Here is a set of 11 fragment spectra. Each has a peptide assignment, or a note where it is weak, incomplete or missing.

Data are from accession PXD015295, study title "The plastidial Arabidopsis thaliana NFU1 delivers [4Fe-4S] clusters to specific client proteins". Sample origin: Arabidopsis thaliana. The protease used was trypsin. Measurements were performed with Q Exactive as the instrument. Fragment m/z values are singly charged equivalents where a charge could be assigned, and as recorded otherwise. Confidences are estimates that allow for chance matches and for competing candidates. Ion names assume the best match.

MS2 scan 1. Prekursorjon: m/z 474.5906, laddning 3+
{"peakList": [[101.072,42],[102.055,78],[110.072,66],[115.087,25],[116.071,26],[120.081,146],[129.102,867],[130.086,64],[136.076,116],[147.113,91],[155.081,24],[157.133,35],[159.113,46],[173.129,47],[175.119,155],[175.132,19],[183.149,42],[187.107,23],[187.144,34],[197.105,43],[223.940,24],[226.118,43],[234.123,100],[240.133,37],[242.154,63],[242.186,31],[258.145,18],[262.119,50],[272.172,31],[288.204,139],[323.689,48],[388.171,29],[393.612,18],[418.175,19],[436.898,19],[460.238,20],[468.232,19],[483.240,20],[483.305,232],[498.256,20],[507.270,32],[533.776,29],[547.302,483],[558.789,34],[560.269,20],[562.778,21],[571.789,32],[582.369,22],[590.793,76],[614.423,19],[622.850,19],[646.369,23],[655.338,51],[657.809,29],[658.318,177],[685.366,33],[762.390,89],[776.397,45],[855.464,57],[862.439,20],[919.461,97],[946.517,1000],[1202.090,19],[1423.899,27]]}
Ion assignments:
547.302 → y4
483.305 → y4-CH4SO
175.119 → y1
120.081 → imm F
919.461 → y8
102.055 → imm E
590.793 → y10++
855.464 → y8-CH4SO
323.689 → y5++
776.397 → b7
558.789 → y10-CH4SO++
242.186 → b2
533.776 → y9++
646.369 → y5
582.369 → y5-CH4SO
460.238 → y8++
862.439 → y7
560.269 → b10++
436.898 → y11+++
What it could be:
- IKNFGSEVPM[Oxidation]KR | 0.99
Monoisotopic mass: 1420.7497 Da
Share of listed intensity explained: 30%
Bonds covered: 9 of 11
Order not shown by the fragments: S6-E7, P9-M10

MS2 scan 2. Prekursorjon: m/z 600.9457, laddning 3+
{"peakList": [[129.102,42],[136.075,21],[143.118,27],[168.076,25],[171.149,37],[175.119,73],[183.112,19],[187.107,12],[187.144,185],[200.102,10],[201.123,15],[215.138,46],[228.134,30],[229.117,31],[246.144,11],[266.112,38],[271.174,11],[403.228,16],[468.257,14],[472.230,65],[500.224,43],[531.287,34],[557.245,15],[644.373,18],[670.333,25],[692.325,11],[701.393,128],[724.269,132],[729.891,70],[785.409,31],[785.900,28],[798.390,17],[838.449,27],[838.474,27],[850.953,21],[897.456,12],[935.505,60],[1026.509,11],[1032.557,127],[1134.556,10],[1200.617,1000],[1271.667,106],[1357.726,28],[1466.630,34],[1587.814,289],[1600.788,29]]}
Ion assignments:
724.269 → b5
1466.630 → b12-H2O
229.117 → y2-NH3
228.134 → y2-H2O
136.075 → imm Y
246.144 → y2
What it could be:
- YRC[Carbamidomethyl]EDPKFTEGTAQV | 0.60

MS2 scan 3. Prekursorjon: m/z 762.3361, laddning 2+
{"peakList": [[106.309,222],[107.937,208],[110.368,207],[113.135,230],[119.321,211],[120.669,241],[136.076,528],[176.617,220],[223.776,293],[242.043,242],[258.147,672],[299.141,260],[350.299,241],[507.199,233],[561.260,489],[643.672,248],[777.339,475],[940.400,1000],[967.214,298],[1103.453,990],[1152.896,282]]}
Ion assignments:
940.400 → y7
1103.453 → y8
258.147 → b3
136.076 → imm Y
561.260 → y4
777.339 → y6
What it could be:
- SGIYYYTDEQER | 0.90
Monoisotopic mass: 1522.6576 Da
Share of listed intensity explained: 53%
Bonds covered: 5 of 11
Order not shown by the fragments: S1-I3, T7-D8, E9-R12

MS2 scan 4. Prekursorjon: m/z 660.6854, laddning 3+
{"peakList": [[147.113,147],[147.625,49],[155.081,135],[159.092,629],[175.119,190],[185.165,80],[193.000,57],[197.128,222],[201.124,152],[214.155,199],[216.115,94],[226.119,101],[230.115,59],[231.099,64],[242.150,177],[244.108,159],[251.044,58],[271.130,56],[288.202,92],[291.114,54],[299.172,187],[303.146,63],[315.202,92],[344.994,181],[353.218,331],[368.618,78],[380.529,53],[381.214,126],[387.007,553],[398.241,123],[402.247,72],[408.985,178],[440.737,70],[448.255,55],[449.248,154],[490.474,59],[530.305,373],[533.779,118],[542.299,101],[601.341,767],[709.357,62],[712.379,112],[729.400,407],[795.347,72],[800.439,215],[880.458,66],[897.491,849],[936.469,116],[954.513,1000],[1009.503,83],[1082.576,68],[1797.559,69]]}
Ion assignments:
954.513 → y9
897.491 → y8
601.341 → y5
159.092 → imm W
729.400 → y6
530.305 → y4
800.439 → y7
214.155 → a2
175.119 → y1
299.172 → b3
242.150 → b2
244.108 → internal GW
449.248 → y8++
155.081 → internal GP
381.214 → b4-NH3
398.241 → b4
712.379 → y6-NH3
226.119 → internal GPA
216.115 → internal GW-CO
288.202 → y2
1009.503 → b10-NH3
402.247 → y3
440.737 → y8-NH3++
1082.576 → y10
What it could be:
- QIGVIGWGSQGPAQAQNLR | 0.99
Monoisotopic mass: 1979.0337 Da
Share of listed intensity explained: 66%
Bonds covered: 13 of 18
Order not shown by the fragments: Q1-I2, I5-S9

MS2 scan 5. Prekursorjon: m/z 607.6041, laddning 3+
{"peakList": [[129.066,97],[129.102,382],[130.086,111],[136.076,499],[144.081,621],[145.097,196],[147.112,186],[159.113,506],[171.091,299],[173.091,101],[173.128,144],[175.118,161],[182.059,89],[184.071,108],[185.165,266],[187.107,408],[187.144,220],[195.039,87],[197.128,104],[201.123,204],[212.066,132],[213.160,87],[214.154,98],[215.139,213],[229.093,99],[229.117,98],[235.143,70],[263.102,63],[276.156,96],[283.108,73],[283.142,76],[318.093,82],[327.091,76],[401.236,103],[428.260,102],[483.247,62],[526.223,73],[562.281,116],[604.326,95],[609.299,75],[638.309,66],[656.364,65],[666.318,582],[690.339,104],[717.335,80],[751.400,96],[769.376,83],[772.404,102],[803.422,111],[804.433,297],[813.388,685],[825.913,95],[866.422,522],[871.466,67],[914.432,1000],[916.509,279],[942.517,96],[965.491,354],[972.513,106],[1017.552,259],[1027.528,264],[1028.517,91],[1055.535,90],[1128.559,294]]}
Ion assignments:
866.422 → y7
136.076 → imm Y
129.102 → y1-H2O
965.491 → y8
1128.559 → y9
147.112 → y1
212.066 → b2-NH3
130.086 → y1-NH3
229.093 → b2
276.156 → y2
751.400 → y6
604.326 → y5
318.093 → internal DSD
327.091 → b3-NH3
638.309 → y10++
483.247 → y8++
What it could be:
- NNDSDFYVDFAKEEK | 0.99
Monoisotopic mass: 1819.7901 Da
Share of listed intensity explained: 25%
Bonds covered: 9 of 14
Order not shown by the fragments: D3-D5, A11-E13

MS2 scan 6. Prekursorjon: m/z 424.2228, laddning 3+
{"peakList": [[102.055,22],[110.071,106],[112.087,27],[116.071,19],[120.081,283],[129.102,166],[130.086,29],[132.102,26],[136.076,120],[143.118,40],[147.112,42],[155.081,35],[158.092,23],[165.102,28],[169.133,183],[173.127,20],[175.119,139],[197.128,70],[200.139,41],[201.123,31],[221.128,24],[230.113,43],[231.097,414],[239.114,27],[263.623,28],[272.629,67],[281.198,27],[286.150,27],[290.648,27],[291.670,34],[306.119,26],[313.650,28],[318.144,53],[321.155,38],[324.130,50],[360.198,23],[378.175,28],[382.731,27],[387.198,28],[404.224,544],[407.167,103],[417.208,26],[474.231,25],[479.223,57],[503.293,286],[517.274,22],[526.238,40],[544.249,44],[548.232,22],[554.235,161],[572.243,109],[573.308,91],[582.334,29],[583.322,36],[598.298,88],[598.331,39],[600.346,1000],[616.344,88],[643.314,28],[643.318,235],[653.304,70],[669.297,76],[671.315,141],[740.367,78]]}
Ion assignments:
600.346 → y5
404.224 → y3
503.293 → y4
120.081 → imm F
643.318 → a6
169.133 → internal VP-CO
554.235 → b5-H2O
671.315 → b6
175.119 → y1
572.243 → b5
110.071 → imm H
407.167 → b4-H2O
197.128 → internal VP
653.304 → b6-H2O
324.130 → b3
544.249 → a5
230.113 → internal TQ
583.322 → y5-NH3
291.670 → y5-H2O++
201.123 → internal VT
582.334 → y5-H2O
387.198 → y3-NH3
286.150 → y2-NH3
239.114 → internal HT
112.087 → imm R-NH3
306.119 → b3-H2O
158.092 → y1-NH3
102.055 → imm E
173.127 → internal VT-CO
What it could be:
- GEHTFVPVTQR | 0.99
Monoisotopic mass: 1269.6466 Da
Share of listed intensity explained: 66%
Bonds covered: 6 of 10
Order not shown by the fragments: G1-H3, T4-F5, T9-Q10

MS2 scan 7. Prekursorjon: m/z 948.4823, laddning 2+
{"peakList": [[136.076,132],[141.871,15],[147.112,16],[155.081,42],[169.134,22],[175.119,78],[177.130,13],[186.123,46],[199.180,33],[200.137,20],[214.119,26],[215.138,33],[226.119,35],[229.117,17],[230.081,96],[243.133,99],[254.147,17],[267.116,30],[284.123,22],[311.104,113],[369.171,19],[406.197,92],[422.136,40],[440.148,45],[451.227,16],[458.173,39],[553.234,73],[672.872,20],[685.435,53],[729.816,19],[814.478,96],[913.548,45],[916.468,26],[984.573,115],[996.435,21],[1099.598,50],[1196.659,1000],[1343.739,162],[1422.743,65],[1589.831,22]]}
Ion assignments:
1196.659 → y11
1343.739 → y12
136.076 → imm Y
984.573 → y9
311.104 → internal YM[Oxidation]
243.133 → b2
814.478 → y7
406.197 → b3
175.119 → y1
553.234 → b4
685.435 → y6
1099.598 → y10
440.148 → internal EYM[Oxidation]
913.548 → y8
422.136 → internal EYM[Oxidation]-H2O
458.173 → internal YM[Oxidation]F
215.138 → a2
1589.831 → y14-CH4SO
284.123 → internal PDA
229.117 → internal VE
What it could be:
- IEYM[Oxidation]FPDAVEVQALVR | 0.99
Monoisotopic mass: 1894.9499 Da
Share of listed intensity explained: 80%
Bonds covered: 10 of 15
Order not shown by the fragments: I1-E2, V11-V15

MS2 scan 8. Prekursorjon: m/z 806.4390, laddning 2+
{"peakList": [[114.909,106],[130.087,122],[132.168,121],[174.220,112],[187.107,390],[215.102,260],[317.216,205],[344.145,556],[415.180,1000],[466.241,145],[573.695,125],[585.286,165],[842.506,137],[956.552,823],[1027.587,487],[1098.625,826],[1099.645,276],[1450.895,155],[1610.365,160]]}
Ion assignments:
415.180 → b4
1098.625 → y13
956.552 → y11
344.145 → b3
1027.587 → y12
187.107 → a2
215.102 → b2
317.216 → y3
585.286 → b6
842.506 → y9
130.087 → y1-NH3
What it could be:
- DVEAVAAGGGVQAAVAVK | 0.90
Monoisotopic mass: 1610.8628 Da
Share of listed intensity explained: 81%
Bonds covered: 8 of 17
Order not shown by the fragments: D1-V2, G10-V15, A16-K18

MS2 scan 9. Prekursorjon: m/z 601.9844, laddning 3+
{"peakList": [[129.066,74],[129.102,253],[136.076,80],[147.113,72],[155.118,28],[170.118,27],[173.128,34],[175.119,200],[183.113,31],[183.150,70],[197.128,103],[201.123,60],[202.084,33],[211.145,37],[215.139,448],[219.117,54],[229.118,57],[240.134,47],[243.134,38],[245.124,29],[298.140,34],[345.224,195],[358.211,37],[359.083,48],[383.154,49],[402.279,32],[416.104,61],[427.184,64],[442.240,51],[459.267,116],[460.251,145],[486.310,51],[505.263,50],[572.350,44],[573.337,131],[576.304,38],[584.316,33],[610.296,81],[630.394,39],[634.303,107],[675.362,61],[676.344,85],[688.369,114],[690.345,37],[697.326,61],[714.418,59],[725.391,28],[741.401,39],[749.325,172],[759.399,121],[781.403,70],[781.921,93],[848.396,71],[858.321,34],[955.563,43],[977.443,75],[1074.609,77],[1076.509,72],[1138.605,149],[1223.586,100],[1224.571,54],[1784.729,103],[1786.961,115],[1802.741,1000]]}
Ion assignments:
215.139 → a2
129.102 → y1-H2O
749.325 → y6
634.303 → y5
1223.586 → y10
676.344 → y11++
977.443 → y8
1076.509 → y9
147.113 → y1
848.396 → y7
781.403 → y13++
714.418 → internal PLKFVE
486.310 → internal PLKF
505.263 → y4
243.134 → b2
358.211 → y3-H2O
What it could be:
- EIPLKFVEVDEEQTK | 0.99
Monoisotopic mass: 1802.9302 Da
Share of listed intensity explained: 29%
Bonds covered: 10 of 14
Order not shown by the fragments: E1-I2, P3-L4, E12-T14

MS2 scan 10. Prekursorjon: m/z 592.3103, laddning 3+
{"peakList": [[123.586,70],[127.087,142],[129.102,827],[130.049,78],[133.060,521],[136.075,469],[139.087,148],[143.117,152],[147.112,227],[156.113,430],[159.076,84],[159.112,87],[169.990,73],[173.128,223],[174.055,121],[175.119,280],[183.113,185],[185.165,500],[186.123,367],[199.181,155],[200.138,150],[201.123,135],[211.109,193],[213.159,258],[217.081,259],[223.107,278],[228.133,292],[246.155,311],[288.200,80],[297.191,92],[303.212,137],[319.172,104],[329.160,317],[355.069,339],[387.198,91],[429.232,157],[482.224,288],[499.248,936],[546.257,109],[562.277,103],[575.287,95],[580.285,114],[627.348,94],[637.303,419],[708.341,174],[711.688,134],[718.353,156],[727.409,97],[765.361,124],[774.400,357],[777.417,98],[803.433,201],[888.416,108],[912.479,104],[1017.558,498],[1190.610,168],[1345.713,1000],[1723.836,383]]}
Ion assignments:
499.248 → y5
133.060 → y1
774.400 → y7
228.133 → b2
482.224 → y5-NH3
211.109 → b2-NH3
200.138 → a2
777.417 → b13-H2O++
575.287 → y10++
627.348 → y6
387.198 → b6++
What it could be:
- LNIREM[Oxidation]IDFKPPTAN | 0.98
Monoisotopic mass: 1773.9084 Da
Share of listed intensity explained: 22%
Bonds covered: 7 of 14
Order not shown by the fragments: L1-N2, I3-E5, I7-D8, P11-A14

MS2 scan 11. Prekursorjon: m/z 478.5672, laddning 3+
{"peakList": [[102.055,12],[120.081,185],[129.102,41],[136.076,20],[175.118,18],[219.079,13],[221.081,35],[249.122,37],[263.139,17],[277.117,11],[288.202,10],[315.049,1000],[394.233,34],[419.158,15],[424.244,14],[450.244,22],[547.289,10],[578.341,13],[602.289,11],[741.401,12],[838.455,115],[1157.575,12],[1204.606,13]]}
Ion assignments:
120.081 → imm F
838.455 → y6
249.122 → a2
450.244 → y3
136.076 → imm Y
175.118 → y1
578.341 → y4
102.055 → imm E
1157.575 → y9
741.401 → y5
277.117 → b2
What it could be:
- FEM[Oxidation]ATPYKFQR | 0.99
Monoisotopic mass: 1432.6809 Da
Share of listed intensity explained: 27%
Bonds covered: 6 of 10
Order not shown by the fragments: F1-E2, M3-T5, F9-Q10